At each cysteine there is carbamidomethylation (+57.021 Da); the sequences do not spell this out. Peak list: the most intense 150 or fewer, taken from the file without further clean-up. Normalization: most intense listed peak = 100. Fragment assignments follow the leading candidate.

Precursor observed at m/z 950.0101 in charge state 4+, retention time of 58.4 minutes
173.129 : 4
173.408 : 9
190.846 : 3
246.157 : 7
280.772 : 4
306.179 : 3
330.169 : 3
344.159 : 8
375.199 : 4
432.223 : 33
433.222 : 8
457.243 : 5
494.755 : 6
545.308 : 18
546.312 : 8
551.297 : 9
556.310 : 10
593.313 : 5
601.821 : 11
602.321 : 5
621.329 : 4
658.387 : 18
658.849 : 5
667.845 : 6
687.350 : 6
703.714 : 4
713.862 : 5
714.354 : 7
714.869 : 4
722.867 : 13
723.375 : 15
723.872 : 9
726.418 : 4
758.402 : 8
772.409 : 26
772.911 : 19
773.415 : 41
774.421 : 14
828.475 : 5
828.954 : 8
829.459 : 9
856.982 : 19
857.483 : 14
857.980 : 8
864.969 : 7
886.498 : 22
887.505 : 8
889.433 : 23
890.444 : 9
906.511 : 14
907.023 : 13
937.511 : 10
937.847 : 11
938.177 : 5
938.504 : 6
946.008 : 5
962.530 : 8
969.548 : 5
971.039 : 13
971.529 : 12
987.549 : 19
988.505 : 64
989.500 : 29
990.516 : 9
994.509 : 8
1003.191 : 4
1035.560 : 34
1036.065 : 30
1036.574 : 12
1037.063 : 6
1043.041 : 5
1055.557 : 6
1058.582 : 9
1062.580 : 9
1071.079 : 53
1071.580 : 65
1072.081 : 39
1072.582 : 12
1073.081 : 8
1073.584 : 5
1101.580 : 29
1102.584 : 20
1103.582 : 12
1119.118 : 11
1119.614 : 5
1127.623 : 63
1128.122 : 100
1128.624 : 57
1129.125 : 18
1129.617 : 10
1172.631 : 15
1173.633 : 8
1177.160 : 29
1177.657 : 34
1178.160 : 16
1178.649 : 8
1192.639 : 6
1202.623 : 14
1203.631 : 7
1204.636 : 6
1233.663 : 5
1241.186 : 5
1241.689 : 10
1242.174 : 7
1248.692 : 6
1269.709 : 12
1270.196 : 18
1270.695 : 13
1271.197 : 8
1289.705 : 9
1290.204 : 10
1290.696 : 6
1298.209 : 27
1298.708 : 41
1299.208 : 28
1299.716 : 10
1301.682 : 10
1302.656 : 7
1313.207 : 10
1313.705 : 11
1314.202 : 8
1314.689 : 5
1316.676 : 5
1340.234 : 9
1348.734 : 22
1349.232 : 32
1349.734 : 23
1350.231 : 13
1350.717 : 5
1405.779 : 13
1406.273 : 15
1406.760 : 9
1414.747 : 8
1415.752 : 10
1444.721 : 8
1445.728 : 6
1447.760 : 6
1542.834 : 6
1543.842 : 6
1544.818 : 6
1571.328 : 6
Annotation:
* 246.157 = y2 +AR
* 375.199 = y3 +E
* 432.223 = y4 +G
* 545.308 = y5 +L
* 658.387 = y6 +L
* 773.415 = y7 +D
* 886.498 = y8 +L
* 987.549 = y9 +T
* 1058.582 = y10 +A
* 1172.631 = y11 +N
* 1301.682 = y12 +E
* 1414.747 = y13 +L
* 1542.834 = y14 +K
* 828.475 = y15++ +L
* 856.982 = y16++ +G
* 906.511 = y17++ +V
* 971.039 = y18++ +E
* 1035.560 = y19++ +E
* 1071.079 = y20++ +A
* 1127.623 = y21++ +I
* 1177.160 = y22++ +V
* 1241.186 = y23++ +Q
* 1269.709 = y24++ +G
* 1298.209 = y25++ +G
* 1348.734 = y26++ +T
* 687.350 = b6
* 889.433 = b8 +MA
* 988.505 = b9 +V
* 494.755 = b9++
* 1101.580 = b10 +L
* 551.297 = b10++
* 1202.623 = b11 +T
* 601.821 = b11++
* 1316.676 = b13 +GG
* 658.849 = b13++
* 1444.721 = b14 +Q
* 722.867 = b14++
* 772.409 = b15++ +V
* 828.954 = b16++ +I
* 1043.041 = b20++
* 1248.692 = b24++
* 1313.207 = b25++ +E
* 937.511 = b27+++ +NA
* 969.548 = y9-H2O
* 962.530 = y18-NH3++
* 1062.580 = y20-NH3++
* 1119.118 = y21-NH3++
* 1289.705 = y25-NH3++
* 1340.234 = y26-NH3++
* 593.313 = b11-NH3++
* 621.329 = b12-H2O++
* 713.862 = b14-H2O++
* 714.354 = b14-NH3++
* 1447.760 = b28-NH3++
* 1073.584 = a10
* 330.169 = internal TLD
* 344.159 = internal TGGQ
* 433.222 = y4 iso1
* 546.312 = y5 iso1
* 602.321 = b11++ iso1
* 723.375 = b14++ iso1
* 723.872 = b14++ iso2
* 772.911 = b15++ iso1
* 774.421 = y7 iso1
* 829.459 = b16++ iso1
* 857.483 = y16++ iso1
* 857.980 = y16++ iso2
* 887.505 = y8 iso1
* 890.444 = b8 iso1
* 937.847 = b27+++ iso1
* 938.177 = b27+++ iso2
* 938.504 = b27+++ iso3
* 989.500 = b9 iso1
* 1036.065 = y19++ iso1
* 1036.574 = y19++ iso2
* 1071.580 = y20++ iso1
* 1072.081 = y20++ iso2
* 1072.582 = y20++ iso3
* 1102.584 = b10 iso1
* 1103.582 = b10 iso2
* 1119.614 = y21-NH3++ iso1
* 1128.122 = y21++ iso1
* 1128.624 = y21++ iso2
* 1129.125 = y21++ iso3
* 1173.633 = y11 iso1
* 1177.657 = y22++ iso1
* 1178.160 = y22++ iso2
* 1203.631 = b11 iso1
* 1204.636 = b11 iso2
* 1241.689 = y23++ iso1
* 1290.204 = y25-NH3++ iso1
* 1290.696 = y25-NH3++ iso2
* 1298.708 = y25++ iso1
* 1299.208 = y25++ iso2
* 1299.716 = y25++ iso3
* 1313.705 = b25++ iso1
* 1314.202 = b25++ iso2
* 1349.232 = y26++ iso1
* 1349.734 = y26++ iso2
* 1350.231 = y26++ iso3
* 1415.752 = y13 iso1
* 1445.728 = b14 iso1
* 1543.842 = y14 iso1
Best candidate: KAMLQDMAVLTGGQVIAEEVGLKLENATLDLLGEAR - very strong
Molecular formula: C164H282N44O54S2
Share of listed intensity explained: 86%
Observed mass: 3796.011 Da

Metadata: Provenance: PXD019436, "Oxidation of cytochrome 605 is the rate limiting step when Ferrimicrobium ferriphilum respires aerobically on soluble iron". Taxonomy: Ferrimicrobium acidiphilum DSM 19497. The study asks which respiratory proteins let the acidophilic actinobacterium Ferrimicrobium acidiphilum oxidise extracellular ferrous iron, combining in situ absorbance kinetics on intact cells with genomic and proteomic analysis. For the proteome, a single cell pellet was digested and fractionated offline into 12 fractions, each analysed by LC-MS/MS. Experimental condition: strain: DSM 19497; material: cells. Cleavage enzyme: trypsin. Acquired on Orbitrap Fusion with HCD.